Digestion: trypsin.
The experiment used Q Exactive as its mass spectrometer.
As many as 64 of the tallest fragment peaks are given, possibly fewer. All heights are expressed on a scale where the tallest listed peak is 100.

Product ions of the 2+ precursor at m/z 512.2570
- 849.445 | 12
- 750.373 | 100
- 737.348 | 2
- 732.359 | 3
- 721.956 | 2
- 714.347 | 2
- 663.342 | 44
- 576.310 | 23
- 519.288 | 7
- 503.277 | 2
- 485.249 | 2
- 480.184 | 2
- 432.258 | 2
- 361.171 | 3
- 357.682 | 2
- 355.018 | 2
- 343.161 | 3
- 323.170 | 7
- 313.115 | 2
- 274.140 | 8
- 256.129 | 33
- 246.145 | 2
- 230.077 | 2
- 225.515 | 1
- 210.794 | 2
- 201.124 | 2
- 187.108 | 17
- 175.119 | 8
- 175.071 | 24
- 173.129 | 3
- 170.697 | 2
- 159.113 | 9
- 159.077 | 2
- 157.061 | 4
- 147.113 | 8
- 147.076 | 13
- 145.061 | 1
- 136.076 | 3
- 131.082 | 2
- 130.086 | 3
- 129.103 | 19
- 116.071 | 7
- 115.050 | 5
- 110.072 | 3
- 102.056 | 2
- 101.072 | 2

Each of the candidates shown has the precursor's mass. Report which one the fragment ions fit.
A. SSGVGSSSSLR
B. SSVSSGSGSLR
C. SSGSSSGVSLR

B, namely SSVSSGSGSLR.

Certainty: 99%
Peak annotations:
y1 +R 175.119
y4 +GSL 432.258
y5 +S 519.288
y6 +G 576.310
y7 +S 663.342
y8 +S 750.373
y9 +V 849.445
b2 +SS 175.071
b3 +V 274.140
b4 +S 361.171
y7-H2O++ 323.170
y8-H2O 732.359
b2-H2O 157.061
b3-H2O 256.129
b4-H2O 343.161
a2 147.076
a3 246.145
int. SG 145.061
int. SV-CO 159.113
int. SL-CO 173.129
int. SV 187.108
int. SL 201.124